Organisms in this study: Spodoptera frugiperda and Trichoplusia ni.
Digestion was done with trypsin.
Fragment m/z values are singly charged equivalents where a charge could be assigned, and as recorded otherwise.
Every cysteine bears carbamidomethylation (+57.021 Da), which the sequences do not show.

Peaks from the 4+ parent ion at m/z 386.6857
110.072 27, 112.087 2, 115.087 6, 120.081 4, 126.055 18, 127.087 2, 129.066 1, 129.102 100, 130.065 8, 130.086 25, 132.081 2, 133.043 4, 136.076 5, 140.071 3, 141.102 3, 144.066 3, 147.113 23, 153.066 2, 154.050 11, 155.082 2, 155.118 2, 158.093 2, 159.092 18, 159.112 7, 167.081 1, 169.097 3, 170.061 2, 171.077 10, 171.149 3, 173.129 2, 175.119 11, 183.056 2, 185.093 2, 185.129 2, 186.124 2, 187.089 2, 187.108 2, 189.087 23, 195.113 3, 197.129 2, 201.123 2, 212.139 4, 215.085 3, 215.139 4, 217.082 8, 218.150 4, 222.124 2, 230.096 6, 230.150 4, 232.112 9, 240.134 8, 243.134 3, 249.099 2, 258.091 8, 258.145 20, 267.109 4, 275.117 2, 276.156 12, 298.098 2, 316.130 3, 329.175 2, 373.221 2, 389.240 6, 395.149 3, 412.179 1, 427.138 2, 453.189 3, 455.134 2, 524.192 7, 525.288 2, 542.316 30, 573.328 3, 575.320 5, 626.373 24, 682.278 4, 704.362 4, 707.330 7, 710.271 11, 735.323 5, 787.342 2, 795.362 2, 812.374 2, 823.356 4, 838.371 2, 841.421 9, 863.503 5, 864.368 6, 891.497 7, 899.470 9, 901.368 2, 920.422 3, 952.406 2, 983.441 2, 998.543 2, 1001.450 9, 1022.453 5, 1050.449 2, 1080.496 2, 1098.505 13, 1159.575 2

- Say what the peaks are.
  147.11 = y1 | 276.16 = y2 | 389.24 = y3 | 575.32 = y4 | 704.36 = y5 | 841.42 = y6 | 1001.45 = y7 | 1098.51 = y8 | 217.08 = b2 | 129.10 = y1-H2O | 130.09 = y1-NH3 | 258.15 = y2-H2O | 983.44 = y7-H2O | 1080.50 = y8-H2O | 412.18 = b7-NH3 2+ | 189.09 = a2 | 395.15 = int(PCH) | 427.14 = int(CHE) | 453.19 = int(HEW) | 524.19 = int(PCHE) | 710.27 = int(PCHEW) | 823.36 = int(PCHEWI) | 110.07 = imm(H) | 133.04 = imm(C(cam)) | 159.09 = imm(W)

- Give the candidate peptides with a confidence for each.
  SETKPCHEWIEK
Probability: 99%

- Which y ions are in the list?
  y1, y2, y3, y4, y5, y6, y7 and y8.

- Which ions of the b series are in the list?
  b2.